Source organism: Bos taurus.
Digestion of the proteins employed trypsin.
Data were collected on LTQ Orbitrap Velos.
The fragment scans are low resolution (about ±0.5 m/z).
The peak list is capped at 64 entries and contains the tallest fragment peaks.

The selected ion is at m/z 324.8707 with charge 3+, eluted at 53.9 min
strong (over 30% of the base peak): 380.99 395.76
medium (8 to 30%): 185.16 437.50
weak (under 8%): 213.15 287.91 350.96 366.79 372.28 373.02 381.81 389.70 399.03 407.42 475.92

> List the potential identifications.
1. VIWGKITR 99%

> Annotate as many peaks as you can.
{"185.16": "a2", "213.15": "b2", "380.99": "y6++", "437.50": "y7++"}

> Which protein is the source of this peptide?
Large ribosomal subunit protein eL33 (RPL35A, Q56JY1), residues 69 to 76; number of other genes with the same peptide: 1.

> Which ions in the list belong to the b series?
b2.